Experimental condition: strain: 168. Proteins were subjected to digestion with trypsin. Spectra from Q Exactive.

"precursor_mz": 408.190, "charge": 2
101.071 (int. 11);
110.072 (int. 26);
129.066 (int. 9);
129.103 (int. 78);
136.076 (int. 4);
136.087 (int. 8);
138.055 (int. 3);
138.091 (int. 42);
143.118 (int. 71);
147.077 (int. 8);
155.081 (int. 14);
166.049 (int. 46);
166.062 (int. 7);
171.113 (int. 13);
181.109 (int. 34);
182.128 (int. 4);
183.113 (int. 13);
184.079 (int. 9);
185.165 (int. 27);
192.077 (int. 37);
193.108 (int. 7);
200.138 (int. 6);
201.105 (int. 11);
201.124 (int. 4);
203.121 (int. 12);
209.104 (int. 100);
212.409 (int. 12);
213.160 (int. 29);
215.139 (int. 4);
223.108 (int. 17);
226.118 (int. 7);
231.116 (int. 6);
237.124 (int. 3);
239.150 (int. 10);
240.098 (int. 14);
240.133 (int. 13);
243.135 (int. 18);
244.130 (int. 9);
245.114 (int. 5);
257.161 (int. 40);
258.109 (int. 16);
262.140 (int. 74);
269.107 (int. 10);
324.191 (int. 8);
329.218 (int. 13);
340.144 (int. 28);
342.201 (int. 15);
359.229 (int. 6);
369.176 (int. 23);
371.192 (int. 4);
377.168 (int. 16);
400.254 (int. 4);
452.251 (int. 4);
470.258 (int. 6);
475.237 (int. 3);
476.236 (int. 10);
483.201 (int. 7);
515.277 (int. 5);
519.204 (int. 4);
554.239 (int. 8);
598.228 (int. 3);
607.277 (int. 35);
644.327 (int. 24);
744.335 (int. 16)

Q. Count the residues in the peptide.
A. A total of 7 residues.

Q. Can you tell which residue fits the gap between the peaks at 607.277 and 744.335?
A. The spacing of 137.058 matches histidine (H), whose residue mass is 137.059.

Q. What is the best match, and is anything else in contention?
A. {"AHMVDDK": "99%"}

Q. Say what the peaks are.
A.
H immonium: 110.072
y1-H2O: 129.103
a2: 181.109
b2: 209.104
y2-H2O: 244.130
y2-NH3: 245.114
y2: 262.140
b3: 340.144
y3: 377.168
y4: 476.236
internal HMVD: 483.201
b5: 554.239
y5: 607.277
y6: 744.335

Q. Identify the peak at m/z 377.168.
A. m/z 377.168 is y3: the last 3 residues (DDK), charge 1+.

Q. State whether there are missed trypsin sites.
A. No site was missed.

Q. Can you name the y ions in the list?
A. y2, y3, y4, y5 and y6.